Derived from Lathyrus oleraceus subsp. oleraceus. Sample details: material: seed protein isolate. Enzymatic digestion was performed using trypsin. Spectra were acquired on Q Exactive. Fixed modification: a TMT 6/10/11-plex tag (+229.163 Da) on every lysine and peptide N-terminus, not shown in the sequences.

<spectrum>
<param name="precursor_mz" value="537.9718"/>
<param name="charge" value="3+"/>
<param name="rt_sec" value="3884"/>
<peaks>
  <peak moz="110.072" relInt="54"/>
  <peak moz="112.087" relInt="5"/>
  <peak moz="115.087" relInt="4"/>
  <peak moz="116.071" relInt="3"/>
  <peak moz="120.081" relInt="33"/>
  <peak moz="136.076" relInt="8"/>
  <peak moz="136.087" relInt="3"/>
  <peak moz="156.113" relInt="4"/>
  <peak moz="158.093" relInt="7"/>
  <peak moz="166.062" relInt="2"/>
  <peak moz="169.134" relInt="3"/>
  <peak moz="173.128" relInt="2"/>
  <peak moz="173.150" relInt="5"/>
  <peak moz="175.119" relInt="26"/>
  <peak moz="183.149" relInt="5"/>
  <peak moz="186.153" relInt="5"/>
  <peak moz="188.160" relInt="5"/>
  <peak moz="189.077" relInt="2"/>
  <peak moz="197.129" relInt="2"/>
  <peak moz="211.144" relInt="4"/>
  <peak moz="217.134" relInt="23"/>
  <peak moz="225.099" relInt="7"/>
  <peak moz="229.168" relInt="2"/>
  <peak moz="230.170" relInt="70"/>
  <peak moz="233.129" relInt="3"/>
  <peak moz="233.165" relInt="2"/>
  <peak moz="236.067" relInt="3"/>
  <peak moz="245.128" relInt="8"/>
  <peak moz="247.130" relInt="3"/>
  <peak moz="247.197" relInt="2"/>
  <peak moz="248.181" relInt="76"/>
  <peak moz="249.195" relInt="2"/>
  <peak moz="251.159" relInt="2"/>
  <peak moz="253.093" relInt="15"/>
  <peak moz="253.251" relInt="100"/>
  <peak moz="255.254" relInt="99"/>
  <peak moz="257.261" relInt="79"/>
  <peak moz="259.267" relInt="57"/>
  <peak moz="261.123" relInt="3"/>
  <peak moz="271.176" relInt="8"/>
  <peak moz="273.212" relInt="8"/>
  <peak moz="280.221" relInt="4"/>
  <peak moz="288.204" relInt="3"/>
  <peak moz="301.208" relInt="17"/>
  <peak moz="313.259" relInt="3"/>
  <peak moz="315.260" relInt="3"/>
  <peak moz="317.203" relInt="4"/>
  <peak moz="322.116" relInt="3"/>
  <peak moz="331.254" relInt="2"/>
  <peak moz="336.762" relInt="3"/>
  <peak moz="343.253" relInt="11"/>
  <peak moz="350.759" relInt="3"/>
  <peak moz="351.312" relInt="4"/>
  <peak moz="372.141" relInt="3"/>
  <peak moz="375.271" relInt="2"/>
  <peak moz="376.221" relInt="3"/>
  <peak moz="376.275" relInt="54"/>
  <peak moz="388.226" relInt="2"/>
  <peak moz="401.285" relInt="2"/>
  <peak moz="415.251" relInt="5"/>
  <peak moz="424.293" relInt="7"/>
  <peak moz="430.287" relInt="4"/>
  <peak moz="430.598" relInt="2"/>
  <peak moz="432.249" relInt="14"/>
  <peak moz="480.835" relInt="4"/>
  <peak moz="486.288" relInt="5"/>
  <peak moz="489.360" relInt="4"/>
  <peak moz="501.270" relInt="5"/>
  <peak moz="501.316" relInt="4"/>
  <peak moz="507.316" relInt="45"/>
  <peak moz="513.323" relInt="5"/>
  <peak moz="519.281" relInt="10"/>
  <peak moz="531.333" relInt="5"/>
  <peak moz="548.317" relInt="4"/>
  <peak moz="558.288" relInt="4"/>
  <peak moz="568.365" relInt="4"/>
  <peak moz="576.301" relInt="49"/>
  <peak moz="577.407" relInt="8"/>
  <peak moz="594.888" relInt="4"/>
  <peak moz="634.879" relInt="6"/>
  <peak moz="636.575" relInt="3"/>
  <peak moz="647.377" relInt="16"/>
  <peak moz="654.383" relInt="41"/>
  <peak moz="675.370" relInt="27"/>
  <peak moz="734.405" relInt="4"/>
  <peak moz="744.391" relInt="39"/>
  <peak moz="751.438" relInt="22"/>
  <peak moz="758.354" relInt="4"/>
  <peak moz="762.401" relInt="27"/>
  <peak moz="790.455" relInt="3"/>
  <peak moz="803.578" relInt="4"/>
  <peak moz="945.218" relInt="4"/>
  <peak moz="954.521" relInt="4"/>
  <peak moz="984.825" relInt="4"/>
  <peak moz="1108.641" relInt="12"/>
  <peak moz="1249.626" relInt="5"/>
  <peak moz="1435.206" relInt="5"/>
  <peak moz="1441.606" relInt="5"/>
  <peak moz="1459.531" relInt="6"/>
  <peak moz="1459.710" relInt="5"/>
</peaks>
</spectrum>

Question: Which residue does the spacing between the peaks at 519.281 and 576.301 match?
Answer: Taking the difference yields 57.020, in agreement with glycine (G), residue mass 57.021.

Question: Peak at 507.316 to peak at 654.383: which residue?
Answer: The distance between the peaks is 147.067, which fits the residue mass of phenylalanine (F), 147.068.

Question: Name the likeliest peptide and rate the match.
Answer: AMSGVSVPFMK
Estimated confidence: 0.99

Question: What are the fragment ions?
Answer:
230.170	tag ion
376.275	y(1)
576.301	b(4)
507.316	y(2)
654.383	y(3)
744.391	b(6)-H2O
120.081	immonium F
675.370	b(5)
762.401	b(6)
751.438	y(4)
301.208	b(1)
647.377	a(5)
432.249	b(2)
519.281	b(3)
273.212	a(1)
501.270	b(3)-H2O
734.405	y(4)-NH3
558.288	b(4)-H2O
376.221	y(4)++